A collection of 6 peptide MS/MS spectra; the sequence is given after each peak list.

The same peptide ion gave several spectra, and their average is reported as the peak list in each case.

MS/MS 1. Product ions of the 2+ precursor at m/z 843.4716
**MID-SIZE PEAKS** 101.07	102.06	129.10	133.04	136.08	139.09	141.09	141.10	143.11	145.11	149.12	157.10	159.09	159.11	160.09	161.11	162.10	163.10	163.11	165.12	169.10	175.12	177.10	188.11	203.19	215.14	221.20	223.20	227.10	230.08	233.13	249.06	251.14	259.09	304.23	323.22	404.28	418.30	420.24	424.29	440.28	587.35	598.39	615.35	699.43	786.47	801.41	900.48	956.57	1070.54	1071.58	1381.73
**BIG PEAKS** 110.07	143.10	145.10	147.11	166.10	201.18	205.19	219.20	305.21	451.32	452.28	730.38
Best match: [iTRAQ8plex]-FYDAVSTFK[iTRAQ8plex]
Estimated confidence: 99%
Modifications: an iTRAQ 8-plex tag on the N-terminus and an iTRAQ 8-plex tag on K9
Residues whose order the peaks leave open: none
Peak assignments: 451.32 is y1, 598.39 is y2, 699.43 is y3, 786.47 is y4, 956.57 is y6, 452.28 is b1, 615.35 is b2, 730.38 is b3, 801.41 is b4, 900.48 is b5, 1070.54 is b7-H2O, 424.29 is a1, 587.35 is a2, 136.08 is imm. Y, 305.21 is whole tag

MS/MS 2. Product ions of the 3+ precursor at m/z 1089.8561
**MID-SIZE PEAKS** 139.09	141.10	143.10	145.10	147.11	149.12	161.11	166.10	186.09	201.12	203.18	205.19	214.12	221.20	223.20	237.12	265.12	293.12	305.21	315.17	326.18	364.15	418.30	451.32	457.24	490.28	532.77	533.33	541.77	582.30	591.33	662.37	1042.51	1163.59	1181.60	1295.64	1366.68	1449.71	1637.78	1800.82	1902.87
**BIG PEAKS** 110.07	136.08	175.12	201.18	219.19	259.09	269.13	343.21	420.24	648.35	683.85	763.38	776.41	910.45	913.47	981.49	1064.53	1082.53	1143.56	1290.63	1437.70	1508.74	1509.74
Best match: [iTRAQ8plex]-DLN[Deamidated]DFATVNATYEAFFTEHNATFPAR
Estimated confidence: 99%
Modifications: an iTRAQ 8-plex tag on the N-terminus and deamidation on N3
Residues whose order the peaks leave open: P24-A25
Peak assignments: 175.12 is y1, 343.21 is y3, 490.28 is y4, 591.33 is y5, 662.37 is y6, 776.41 is y7, 913.47 is y8, 457.24 is y8++, 1042.51 is y9, 1143.56 is y10, 1290.63 is y11, 1437.70 is y12, 1508.74 is y13, 1637.78 is y14, 1800.82 is y15, 420.24 is b1, 533.33 is b2, 648.35 is b3, 763.38 is b4, 910.45 is b5, 981.49 is b6, 1082.53 is b7, 1181.60 is b8, 1295.64 is b9, 1366.68 is b10, 326.18 is y3-NH3, 1064.53 is b7-H2O, 1163.59 is b8-H2O, 1449.71 is b11-H2O, 186.09 is int(NA), 201.12 is int(TV), 214.12 is int(VN), 237.12 is int(TY-CO), 265.12 is int(TY), 293.12 is int(YE), 315.17 is int(TVN), 364.15 is int(YEA), 110.07 is imm. H, 136.08 is imm. Y, 305.21 is whole tag, 1509.74 is y13 iso1

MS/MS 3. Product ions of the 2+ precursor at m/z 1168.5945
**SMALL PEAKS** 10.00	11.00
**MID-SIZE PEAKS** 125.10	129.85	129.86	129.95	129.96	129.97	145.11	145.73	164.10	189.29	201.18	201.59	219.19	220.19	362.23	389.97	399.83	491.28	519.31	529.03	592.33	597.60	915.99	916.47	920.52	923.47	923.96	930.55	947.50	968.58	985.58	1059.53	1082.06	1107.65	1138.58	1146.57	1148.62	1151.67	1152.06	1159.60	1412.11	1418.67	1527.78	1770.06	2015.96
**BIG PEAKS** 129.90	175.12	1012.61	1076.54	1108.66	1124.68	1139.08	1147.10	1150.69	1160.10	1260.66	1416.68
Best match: [iTRAQ8plex]-GETATRPQDEITVQMAER
Estimated confidence: 90%
Modifications: an iTRAQ 8-plex tag on the N-terminus
Residues whose order the peaks leave open: A4-R6, P7-D9, I11-Q14, M15-E17
Peak assignments: 175.12 is y1, 947.50 is y8, 1076.54 is y9, 1416.68 is y12, 923.47 is y16++, 362.23 is b1, 491.28 is b2, 592.33 is b3, 920.52 is b6, 1260.66 is b9, 915.99 is b14++, 1059.53 is y9-NH3, 2015.96 is b16-NH3, 1159.60 is prec-H2O++, 1160.10 is prec-NH3++, 923.96 is y16++ iso1

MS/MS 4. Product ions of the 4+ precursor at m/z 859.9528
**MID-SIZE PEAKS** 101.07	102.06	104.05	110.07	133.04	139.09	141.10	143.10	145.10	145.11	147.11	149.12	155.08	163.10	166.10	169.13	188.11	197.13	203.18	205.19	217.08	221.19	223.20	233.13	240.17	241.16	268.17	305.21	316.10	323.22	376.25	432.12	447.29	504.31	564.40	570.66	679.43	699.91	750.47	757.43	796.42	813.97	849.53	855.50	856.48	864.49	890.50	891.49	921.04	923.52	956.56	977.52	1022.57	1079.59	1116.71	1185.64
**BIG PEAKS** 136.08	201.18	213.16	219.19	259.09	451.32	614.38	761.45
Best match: [iTRAQ8plex]-AAGYELGK[iTRAQ8plex]DITLAMDC[Carbamidomethyl]AASEFYK[iTRAQ8plex]
Estimated confidence: 99%
Modifications: an iTRAQ 8-plex tag on the N-terminus, an iTRAQ 8-plex tag on K8, carbamidomethylation on C16 and an iTRAQ 8-plex tag on K23
Residues whose order the peaks leave open: Y4-E5, L6-K8, M14-D15, C16-A18
Peak assignments: 451.32 is y1, 614.38 is y2, 761.45 is y3, 890.50 is y4, 977.52 is y5, 376.25 is b1, 447.29 is b2, 504.31 is b3, 796.42 is b5, 699.91 is b8++, 757.43 is b9++, 813.97 is b10++, 864.49 is b11++, 921.04 is b12++, 956.56 is b13++, 1079.59 is b15++, 891.49 is b6-H2O, 855.50 is b11-H2O++, 217.08 is int(SE), 102.06 is imm. E, 104.05 is imm. M, 133.04 is imm. C(cam), 136.08 is imm. Y, 305.21 is whole tag

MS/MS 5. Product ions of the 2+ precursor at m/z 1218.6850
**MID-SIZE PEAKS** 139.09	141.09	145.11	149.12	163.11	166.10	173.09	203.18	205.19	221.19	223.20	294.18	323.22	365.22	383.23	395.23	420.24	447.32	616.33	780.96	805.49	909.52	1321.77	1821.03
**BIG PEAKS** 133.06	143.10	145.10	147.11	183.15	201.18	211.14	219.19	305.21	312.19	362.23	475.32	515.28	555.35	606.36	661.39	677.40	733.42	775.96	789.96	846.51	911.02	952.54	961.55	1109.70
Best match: [iTRAQ8plex]-GLMAK[iTRAQ8plex]PDGSIIETPITAN
Estimated confidence: 99%
Modifications: an iTRAQ 8-plex tag on the N-terminus and an iTRAQ 8-plex tag on K5
Residues whose order the peaks leave open: P6-D7, G8-S9, P14-A17
Peak assignments: 133.06 is y1, 515.28 is y5, 616.33 is y6, 362.23 is b1, 475.32 is b2, 606.36 is b3, 677.40 is b4, 1109.70 is b5, 1321.77 is b7, 733.42 is b9++, 789.96 is b10++, 846.51 is b11++, 1821.03 is b12, 911.02 is b12++, 961.55 is b13++, 780.96 is b10-H2O++, 952.54 is b13-H2O++, 447.32 is a2, 145.10 is int(TA-CO), 173.09 is int(TA), 183.15 is int(PI-CO), 211.14 is int(PI), 294.18 is int(TPI-H2O), 312.19 is int(TPI), 383.23 is int(PITA), 305.21 is whole tag

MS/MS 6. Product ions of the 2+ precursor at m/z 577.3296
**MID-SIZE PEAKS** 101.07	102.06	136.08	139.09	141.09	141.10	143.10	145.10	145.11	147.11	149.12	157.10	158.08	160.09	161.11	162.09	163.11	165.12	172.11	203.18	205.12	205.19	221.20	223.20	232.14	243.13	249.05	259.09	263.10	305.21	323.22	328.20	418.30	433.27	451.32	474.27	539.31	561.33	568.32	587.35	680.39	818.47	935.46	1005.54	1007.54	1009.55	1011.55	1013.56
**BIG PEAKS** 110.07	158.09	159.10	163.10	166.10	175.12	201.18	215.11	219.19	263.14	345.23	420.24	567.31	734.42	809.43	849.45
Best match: [iTRAQ8plex]-DFIEIGR
Estimated confidence: 99%
Modifications: an iTRAQ 8-plex tag on the N-terminus
Residues whose order the peaks leave open: none
Peak assignments: 175.12 is y1, 232.14 is y2, 345.23 is y3, 474.27 is y4, 587.35 is y5, 734.42 is y6, 420.24 is b1, 567.31 is b2, 680.39 is b3, 809.43 is b4, 158.09 is y1-NH3, 215.11 is y2-NH3, 328.20 is y3-NH3, 539.31 is a2, 568.32 is prec-H2O++, 102.06 is imm. E, 305.21 is whole tag

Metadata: Sample: Escherichia coli. Fragment ions were generated by HCD.